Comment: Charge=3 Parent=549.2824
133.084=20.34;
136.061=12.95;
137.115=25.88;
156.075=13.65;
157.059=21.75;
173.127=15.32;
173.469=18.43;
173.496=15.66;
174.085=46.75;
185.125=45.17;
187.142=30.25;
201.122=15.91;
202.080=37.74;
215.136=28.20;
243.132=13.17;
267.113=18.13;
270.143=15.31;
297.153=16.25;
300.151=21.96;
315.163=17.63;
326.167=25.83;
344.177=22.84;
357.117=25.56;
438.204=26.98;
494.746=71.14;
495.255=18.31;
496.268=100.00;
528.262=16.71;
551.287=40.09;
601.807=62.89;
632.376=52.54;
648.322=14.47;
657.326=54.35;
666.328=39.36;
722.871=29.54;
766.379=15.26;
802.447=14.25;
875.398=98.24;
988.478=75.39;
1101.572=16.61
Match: NSLETLLY(ph)K(+8)PVDR(+10)
Chance of being right: 0.99
Modifications: phosphorylation on Y8, a heavy SILAC label on K9 and a heavy SILAC label on R13; Elemental formula: C57[13C]12H115N12[15N]6O25P; Calculated mass: 1644.8243 Da; Mass error: +0.6 ppm; Protein: Breakpoint cluster region protein (BCR, P11274); Organism: Homo sapiens; Measured neutral mass: 1644.825 Da; Residues the ladder does not order: P10-V11
Fragment ions:
y1	185.13
y2	300.15
y4	496.27
y5	632.38
y6	875.40
y6++	438.20
y7	988.48
y7++	494.75
y8	1101.57
y8++	551.29
y9++	601.81
y10++	666.33
y11++	722.87
y12++	766.38
b2	202.08
b3	315.16
y10-H2O++	657.33
b3-H2O	297.15
a2	174.09
internal SL-CO	173.13
internal TL-CO	187.14
internal SL	201.12
internal TL	215.14
internal LE	243.13
internal LET-H2O	326.17
internal LET	344.18
internal LY(ph)	357.12
y7++ isotope	495.26

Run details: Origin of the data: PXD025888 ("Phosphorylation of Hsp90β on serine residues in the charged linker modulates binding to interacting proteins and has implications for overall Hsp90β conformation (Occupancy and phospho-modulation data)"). The biological material was derived from Homo sapiens. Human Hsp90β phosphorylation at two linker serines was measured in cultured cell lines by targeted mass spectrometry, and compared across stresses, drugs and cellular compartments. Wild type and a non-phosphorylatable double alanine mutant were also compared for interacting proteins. Spectrometer: Orbitrap Fusion.